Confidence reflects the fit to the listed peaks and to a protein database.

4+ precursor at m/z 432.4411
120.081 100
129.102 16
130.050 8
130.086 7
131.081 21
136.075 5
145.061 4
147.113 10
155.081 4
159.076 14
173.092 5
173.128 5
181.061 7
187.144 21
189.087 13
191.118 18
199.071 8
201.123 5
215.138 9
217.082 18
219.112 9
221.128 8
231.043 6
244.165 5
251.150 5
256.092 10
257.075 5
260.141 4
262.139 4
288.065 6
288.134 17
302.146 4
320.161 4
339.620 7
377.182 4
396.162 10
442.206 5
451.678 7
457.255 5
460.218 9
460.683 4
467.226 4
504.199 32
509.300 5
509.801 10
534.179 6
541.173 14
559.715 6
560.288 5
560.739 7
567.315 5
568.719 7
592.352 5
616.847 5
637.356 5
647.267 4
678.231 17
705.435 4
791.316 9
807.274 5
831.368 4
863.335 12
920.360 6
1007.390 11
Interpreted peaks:
| m/z | ion |
|---|---|
| 120.081 | imm. F |
| 131.081 | a2 |
| 288.134 | b3-H2O |
| 129.102 | y1-H2O |
| 159.076 | b2 |
| 147.113 | y1 |
| 460.218 | b5-H2O |
| 451.678 | y5-H2O++ |
| 568.719 | y7++ |
| 130.086 | y1-NH3 |
| 920.360 | y5 |
| 559.715 | y7-H2O++ |
| 807.274 | y4 |
| 460.683 | y5++ |
| 467.226 | SELH internal |
| 377.182 | b4 |
| 262.139 | y2 |
| 320.161 | TFA internal |
Plausible peptides:
1) GTFATLSELHC[Glutathione]DK (85%)
Mods: glutathionylation on C11 | Formula: C71H111N19O27S2 | Explained intensity: 40% | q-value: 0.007 | Precursor neutral mass: 1725.735 Da | Residues whose order the peaks leave open: G1-T2, F3-A4, T5-L6, S7-E8, H10-C11

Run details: The sample comes from Homo sapiens. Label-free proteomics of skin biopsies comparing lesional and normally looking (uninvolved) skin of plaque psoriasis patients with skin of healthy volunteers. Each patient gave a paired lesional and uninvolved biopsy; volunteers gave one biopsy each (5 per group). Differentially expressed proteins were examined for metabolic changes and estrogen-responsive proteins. Sample details: material: healthy skin; clinical group: healthy volunteer. Protein digestion was performed with trypsin. Measured on Q Exactive (HCD).